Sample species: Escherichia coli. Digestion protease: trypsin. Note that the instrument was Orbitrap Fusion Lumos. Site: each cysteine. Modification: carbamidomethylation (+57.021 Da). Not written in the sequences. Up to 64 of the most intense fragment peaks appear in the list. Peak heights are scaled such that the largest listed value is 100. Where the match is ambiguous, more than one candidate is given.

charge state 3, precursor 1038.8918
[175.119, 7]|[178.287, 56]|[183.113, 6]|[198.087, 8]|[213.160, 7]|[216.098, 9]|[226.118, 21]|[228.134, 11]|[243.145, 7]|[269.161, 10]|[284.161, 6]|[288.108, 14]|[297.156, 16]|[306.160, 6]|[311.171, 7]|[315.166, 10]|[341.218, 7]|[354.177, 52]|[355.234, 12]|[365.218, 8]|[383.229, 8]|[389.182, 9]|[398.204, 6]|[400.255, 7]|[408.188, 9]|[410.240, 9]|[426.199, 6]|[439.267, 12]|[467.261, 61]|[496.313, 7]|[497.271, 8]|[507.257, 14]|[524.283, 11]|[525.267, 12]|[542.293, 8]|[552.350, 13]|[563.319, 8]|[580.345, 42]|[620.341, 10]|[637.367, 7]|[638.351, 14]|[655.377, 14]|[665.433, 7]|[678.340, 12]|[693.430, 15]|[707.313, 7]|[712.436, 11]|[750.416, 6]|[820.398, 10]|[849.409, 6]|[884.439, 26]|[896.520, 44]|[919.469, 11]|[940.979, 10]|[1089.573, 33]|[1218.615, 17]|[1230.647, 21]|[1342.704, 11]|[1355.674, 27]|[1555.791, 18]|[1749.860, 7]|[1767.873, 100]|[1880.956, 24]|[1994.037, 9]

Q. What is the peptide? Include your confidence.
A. GGTVLNIPQQLILPDTVHEGIVINSAEMR - 99%

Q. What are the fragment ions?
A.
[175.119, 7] y1|[178.287, 56] n/a|[183.113, 6] n/a|[198.087, 8] b3-H2O|[213.160, 7] int. VL|[216.098, 9] b3|[226.118, 21] int. PQ|[228.134, 11] int. LN|[243.145, 7] n/a|[269.161, 10] n/a|[284.161, 6] n/a|[288.108, 14] n/a|[297.156, 16] b4-H2O|[306.160, 6] y2|[311.171, 7] n/a|[315.166, 10] b4|[341.218, 7] int. LNI|[354.177, 52] int. PQQ|[355.234, 12] int. QLI|[365.218, 8] n/a|[383.229, 8] n/a|[389.182, 9] n/a|[398.204, 6] n/a|[400.255, 7] n/a|[408.188, 9] n/a|[410.240, 9] b5-H2O|[426.199, 6] n/a|[439.267, 12] n/a|[467.261, 61] int. IPQQ|[496.313, 7] n/a|[497.271, 8] n/a|[507.257, 14] n/a|[524.283, 11] b6-H2O|[525.267, 12] b6-NH3|[542.293, 8] b6|[552.350, 13] n/a|[563.319, 8] n/a|[580.345, 42] int. PQQLI|[620.341, 10] n/a|[637.367, 7] b7-H2O|[638.351, 14] b7-NH3|[655.377, 14] b7|[665.433, 7] n/a|[678.340, 12] y12 2+|[693.430, 15] int. PQQLIL|[707.313, 7] y6|[712.436, 11] n/a|[750.416, 6] n/a|[820.398, 10] y7|[849.409, 6] n/a|[884.439, 26] y16 2+|[896.520, 44] n/a|[919.469, 11] y8|[940.979, 10] y17 2+|[1089.573, 33] y10|[1218.615, 17] y11|[1230.647, 21] y22 2+|[1342.704, 11] n/a|[1355.674, 27] y12|[1555.791, 18] y14|[1749.860, 7] y16-H2O|[1767.873, 100] y16|[1880.956, 24] y17|[1994.037, 9] y18